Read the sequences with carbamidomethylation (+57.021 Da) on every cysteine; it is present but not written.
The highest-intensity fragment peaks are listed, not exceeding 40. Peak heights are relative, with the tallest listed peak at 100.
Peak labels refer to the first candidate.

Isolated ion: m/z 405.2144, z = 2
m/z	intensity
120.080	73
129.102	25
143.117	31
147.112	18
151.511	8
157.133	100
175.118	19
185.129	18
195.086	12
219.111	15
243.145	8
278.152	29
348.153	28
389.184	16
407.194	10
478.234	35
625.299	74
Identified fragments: 120.080 [imm F], 129.102 [y1-H2O], 147.112 [y1], 157.133 [a2], 185.129 [b2], 219.111 [internal-FA], 278.152 [y2], 348.153 [internal-FAE], 389.184 [y3-H2O], 407.194 [y3], 478.234 [y4], 625.299 [y5]
Suggested sequence: ALFAEMK
Match probability: 0.99
Other candidates: none
Mods: none
Elemental formula: C37H60N8O10S
Calculated mass: 808.4153 Da
Bond coverage: 5 of 6
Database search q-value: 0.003
Species: Caenorhabditis elegans
Order not fixed by the main ion series: A1-L2

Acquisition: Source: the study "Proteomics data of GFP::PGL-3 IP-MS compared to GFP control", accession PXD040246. The sample was obtained from Caenorhabditis elegans. Sample conditions: material: embryos; treatment: heat stress (26 °C); extract: GFP-Trap immunoprecipitation. Peptides were generated by digestion with trypsin. These are HCD spectra acquired on Orbitrap Exploris 480.